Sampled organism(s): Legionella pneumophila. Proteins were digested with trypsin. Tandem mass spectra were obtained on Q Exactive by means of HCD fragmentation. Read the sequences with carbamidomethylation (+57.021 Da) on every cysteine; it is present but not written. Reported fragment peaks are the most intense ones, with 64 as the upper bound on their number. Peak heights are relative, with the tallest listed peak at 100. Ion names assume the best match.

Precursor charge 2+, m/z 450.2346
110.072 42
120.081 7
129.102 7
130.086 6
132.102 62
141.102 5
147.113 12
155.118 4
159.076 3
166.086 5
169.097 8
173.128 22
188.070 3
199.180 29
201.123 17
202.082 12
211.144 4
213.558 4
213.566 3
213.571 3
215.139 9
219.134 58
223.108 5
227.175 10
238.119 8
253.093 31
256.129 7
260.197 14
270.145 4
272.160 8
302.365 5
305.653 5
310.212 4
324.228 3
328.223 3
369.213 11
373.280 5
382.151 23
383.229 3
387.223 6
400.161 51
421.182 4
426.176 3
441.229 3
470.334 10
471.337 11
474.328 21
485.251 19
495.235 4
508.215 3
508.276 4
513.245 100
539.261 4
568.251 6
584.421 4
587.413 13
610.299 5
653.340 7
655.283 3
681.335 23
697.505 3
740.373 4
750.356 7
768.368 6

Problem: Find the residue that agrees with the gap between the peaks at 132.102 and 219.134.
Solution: A gap of 87.032 fits serine (S), residue mass 87.032.

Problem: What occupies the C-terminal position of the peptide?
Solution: Leucine or isoleucine (L/I).

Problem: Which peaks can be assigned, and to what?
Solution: 513.245: b4; 132.102: y1; 219.134: y2; 400.161: b3; 110.072: imm H; 253.093: b2; 382.151: b3-H2O; 681.335: b6; 485.251: a4; 201.123: y2-H2O; 369.213: y4-H2O; 169.097: internal-PA; 238.119: internal-PAS-H2O; 272.160: y3-H2O; 120.081: imm F; 256.129: internal-PAS; 653.340: a6; 750.356: b7-H2O; 768.368: b7; 387.223: y4; 141.102: internal-PA-CO; 305.653: b5 2+; 610.299: b5; 211.144: internal-LP; 740.373: a7; 495.235: b4-H2O; 441.229: p-H2O 2+; 159.076: internal-AS

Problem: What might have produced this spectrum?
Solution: {"HDFLPASL": "99%"}

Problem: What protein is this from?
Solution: Amino acid permease (I8Y58_000205, A0AAN5R3H8), residues 315 to 322 (other genes whose proteins hold it: 5).

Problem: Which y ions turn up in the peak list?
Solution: y1, y2 and y4.